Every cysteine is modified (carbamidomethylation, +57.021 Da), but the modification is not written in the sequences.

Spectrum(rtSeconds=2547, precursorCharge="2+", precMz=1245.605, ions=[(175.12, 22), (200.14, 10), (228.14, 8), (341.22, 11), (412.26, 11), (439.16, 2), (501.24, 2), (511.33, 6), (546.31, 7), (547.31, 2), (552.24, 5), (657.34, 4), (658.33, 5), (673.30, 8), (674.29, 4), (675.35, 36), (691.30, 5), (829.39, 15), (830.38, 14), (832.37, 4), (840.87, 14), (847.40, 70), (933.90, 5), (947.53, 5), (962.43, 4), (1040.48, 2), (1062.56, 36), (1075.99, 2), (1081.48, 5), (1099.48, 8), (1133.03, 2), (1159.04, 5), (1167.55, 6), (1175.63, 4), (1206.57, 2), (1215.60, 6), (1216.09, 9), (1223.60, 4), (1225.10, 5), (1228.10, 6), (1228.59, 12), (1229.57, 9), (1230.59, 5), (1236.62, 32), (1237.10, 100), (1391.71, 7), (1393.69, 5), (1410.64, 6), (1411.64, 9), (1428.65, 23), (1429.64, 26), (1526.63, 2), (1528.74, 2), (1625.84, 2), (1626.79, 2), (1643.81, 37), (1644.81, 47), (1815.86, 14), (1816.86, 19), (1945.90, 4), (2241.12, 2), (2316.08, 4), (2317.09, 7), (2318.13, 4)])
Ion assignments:
y1	175.12
y4	546.31
y5	675.35
y7	847.40
y8	962.43
y9	1099.48
y12	1428.65
y14++	840.87
y16++	933.90
b2	228.14
b3	341.22
b4	412.26
b5	511.33
b9	947.53
b10	1062.56
b11	1175.63
b13	1391.71
b15	1643.81
b17	1815.86
b21	2316.08
y5-H2O	657.34
y5-NH3	658.33
y7-H2O	829.39
y7-NH3	830.38
y9-H2O	1081.48
y12-H2O	1410.64
y13-NH3	1526.63
b15-NH3	1626.79
a2	200.14
precursor-NH3++	1237.10
internal GEHD	439.16
internal EQSR	501.24
y12-H2O M+1	1411.64
b15 M+1	1644.81
b17 M+1	1816.86
b21 M+1	2317.09
Candidate peptides:
  NLIAVLGEHDLSEHDGDEQSRR (confidence 0.99)
Mods: none; Molecular formula: C102H164N34O39; Theoretical neutral mass: 2489.1895 Da; Share of listed intensity explained: 76%; Backbone bonds with an ion: 15 of 21; From protein: Coagulation factor VII (F7, P08709); Protein positions: 263-284; Taxon: Homo sapiens

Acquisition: organism=Homo sapiens. Digested with trypsin. Fragmentation was carried out by HCD.